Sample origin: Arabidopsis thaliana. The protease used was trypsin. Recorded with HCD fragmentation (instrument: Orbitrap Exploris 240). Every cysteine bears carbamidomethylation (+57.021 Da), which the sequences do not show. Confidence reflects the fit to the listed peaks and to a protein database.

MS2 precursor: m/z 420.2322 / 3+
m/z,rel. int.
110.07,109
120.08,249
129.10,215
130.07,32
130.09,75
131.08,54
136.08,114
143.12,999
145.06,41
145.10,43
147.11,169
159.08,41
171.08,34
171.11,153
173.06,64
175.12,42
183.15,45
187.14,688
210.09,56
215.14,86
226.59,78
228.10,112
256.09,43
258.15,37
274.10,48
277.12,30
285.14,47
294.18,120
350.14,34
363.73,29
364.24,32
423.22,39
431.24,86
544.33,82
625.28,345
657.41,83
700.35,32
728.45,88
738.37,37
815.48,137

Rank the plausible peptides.
GLDGTSALLHFK
Posterior probability: 99%

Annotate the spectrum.
110.07: Imm-H | 120.08: Imm-F | 129.10: y1-H2O+ | 130.09: y1-NH3+ | 131.08: internal GT-CO | 143.12: a2+ | 145.06: internal DG-CO | 147.11: y1+ | 159.08: internal GT | 171.11: b2+ | 173.06: internal DG | 256.09: internal DGT-H2O | 258.15: a3+ | 274.10: internal DGT | 285.14: internal HF | 294.18: y2+ | 364.24: internal LLH | 431.24: y3+ | 544.33: y4+ | 657.41: y5+ | 728.45: y6+ | 815.48: y7+

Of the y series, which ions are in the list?
y1, y2, y3, y4, y5, y6 and y7.

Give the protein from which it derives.
1-aminocyclopropane-1-carboxylate oxidase homolog 3 (At1g06650, Q8H1S4), residues 357 to 368; it is shared, with other genes numbering 7.

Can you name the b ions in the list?
b2.

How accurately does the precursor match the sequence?
The m/z should be 420.2312 in theory, so the error is +2.4 ppm.